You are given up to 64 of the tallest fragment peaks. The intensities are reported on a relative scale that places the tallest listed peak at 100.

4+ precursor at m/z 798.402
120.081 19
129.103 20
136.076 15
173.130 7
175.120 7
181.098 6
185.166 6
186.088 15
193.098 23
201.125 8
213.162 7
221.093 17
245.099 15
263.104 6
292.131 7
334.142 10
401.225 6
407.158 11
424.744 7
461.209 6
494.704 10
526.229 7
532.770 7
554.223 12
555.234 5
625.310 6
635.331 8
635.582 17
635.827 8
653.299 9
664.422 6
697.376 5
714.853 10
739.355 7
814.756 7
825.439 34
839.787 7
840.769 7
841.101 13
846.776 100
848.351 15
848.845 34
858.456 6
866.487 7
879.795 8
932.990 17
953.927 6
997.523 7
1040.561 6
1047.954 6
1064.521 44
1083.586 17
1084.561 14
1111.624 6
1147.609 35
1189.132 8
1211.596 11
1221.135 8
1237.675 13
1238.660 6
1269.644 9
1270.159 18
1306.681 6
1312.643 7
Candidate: GYADFVPM(ox)GASTIPLRGSEDIM(ox)WTIKFR (0.85)
Elemental formula: C144H220N36O42S2
Backbone bonds with an ion: 12 of 27
Source protein: Dissimilatory adenylylsulfate reductase beta subunit (SAMN02745219_03057, A0A1M6L4Y0)
Neutral mass: 3189.579 Da
Stretches of unproven order: G1-Y2, G9-A10, S11-I13, P14-I21, M22-W23, T24-F27
Peak annotations:
175.12	y1
664.42	y5
997.52	y7
932.99	y15 2+
1083.59	y18 2+
1147.61	y20 2+
1221.14	y21 2+
1269.64	y22 2+
846.78	y22 3+
879.80	y23 3+
221.09	b2
292.13	b3
407.16	b4
554.22	b5
653.30	b6
1189.13	y21-CH4SO 2+
193.10	a2
526.23	a5
245.10	int PM(ox)
263.10	int DF
334.14	int ADF
120.08	immonium F
136.08	immonium Y
Apparently also in the isolation window: LGITFPEVYAMQAR (2+), giving y6 739.36, y9 1064.52, y10 1211.60, y11 1312.64

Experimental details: The biological material was derived from Desulfofundulus sp. TPOSR. The sample: strain: TPOSR (DSM 110707); genome: GCF_011393055.1; material: cells; treatment: lactate (20 mM) as electron donor; time: mid-exponential phase. Proteins were subjected to digestion with trypsin. Recorded with HCD fragmentation (instrument: Orbitrap Exploris 480).